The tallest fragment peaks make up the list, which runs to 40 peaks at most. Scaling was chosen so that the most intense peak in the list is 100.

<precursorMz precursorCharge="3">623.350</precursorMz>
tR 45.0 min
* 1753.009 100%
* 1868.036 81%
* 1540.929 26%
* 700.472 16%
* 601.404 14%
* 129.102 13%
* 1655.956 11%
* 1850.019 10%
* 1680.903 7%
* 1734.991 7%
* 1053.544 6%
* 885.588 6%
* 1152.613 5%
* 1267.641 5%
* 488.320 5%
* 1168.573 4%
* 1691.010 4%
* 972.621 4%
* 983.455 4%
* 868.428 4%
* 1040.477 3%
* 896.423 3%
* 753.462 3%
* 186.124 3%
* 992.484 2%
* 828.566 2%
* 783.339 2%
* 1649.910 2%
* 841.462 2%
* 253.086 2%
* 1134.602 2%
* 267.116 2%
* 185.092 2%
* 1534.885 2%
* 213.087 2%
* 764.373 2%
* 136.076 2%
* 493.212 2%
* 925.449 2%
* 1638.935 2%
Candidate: DPDGQRNLSGKVILRVT - 99%
PTMs: none
Backbone bonds with an ion: 11 of 16
Protein: CD83 antigen (CD83, Q01151)
Residues: 111-127
Organism: Homo sapiens
Observed mass: 1867.028 Da
Residues whose order the peaks leave open: G4-N7, L14-R15, V16-T17
Fragment ions:
m/z 488.32: y4
m/z 601.40: y5
m/z 700.47: y6
m/z 828.57: y7
m/z 885.59: y8
m/z 972.62: y9
m/z 1540.93: y14
m/z 1655.96: y15
m/z 1753.01: y16
m/z 213.09: b2
m/z 783.34: b7
m/z 896.42: b8
m/z 983.46: b9
m/z 1040.48: b10
m/z 1168.57: b11
m/z 1267.64: b12
m/z 1649.91: b15
m/z 1638.94: y15-NH3
m/z 1734.99: y16-H2O
m/z 185.09: a2
m/z 868.43: a8
m/z 1868.04: prec
m/z 186.12: int GK

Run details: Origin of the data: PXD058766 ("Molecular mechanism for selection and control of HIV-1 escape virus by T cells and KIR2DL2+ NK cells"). The study's record names Homo sapiens and Human immunodeficiency virus 1. Sample conditions: strain: CD4.221-C*12:02; material: B lymphoblastoid cells; treatment: HIV-1 NL4-3 PolV472A infection; genotype: virus Pol V472A mutant; time: 3 days post infection; extract: HLA class I peptides (W6/32 immunoprecipitation); fraction: even fraction pool. The peptides were analyzed without enzymatic digestion. Measurements were performed with Q Exactive HF as the instrument.